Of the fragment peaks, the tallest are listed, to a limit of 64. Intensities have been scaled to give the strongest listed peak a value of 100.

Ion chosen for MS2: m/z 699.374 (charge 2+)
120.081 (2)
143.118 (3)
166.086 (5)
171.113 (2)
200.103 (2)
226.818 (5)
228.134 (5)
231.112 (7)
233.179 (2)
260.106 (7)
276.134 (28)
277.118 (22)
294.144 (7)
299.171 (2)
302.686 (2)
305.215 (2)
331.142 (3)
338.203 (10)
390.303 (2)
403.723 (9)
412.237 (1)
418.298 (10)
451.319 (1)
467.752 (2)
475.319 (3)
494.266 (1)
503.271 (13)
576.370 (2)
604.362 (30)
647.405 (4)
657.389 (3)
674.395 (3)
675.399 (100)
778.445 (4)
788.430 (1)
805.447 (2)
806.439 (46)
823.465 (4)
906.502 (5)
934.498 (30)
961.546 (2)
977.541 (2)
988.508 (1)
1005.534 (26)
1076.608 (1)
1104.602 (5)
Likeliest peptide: (+304.21)-LGEAMQAVQF, 99%
Chemical formula: C56[13C]7H101N13[15N]2O18S
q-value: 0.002
Labelled peaks:
120.081 imm F
143.118 int(AV-CO)
166.086 y1
171.113 int(AV)
200.103 int(QA)
228.134 int(VQ)
260.106 int(MQ)
276.134 y2-H2O
277.118 y2-NH3
294.144 y2
299.171 int(QAV)
305.215 tag ion
331.142 int(AMQ)
390.303 a1
418.298 b1
475.319 b2
576.370 a3
604.362 b3
647.405 a4
657.389 b4-H2O
675.399 b4
778.445 a5
788.430 b5-H2O
806.439 b5
906.502 a6
934.498 b6
977.541 a7
988.508 b7-NH3
1005.534 b7
1076.608 a8
1104.602 b8

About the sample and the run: Enzymatic digestion was performed using trypsin. The measurements were made on Orbitrap Fusion Lumos.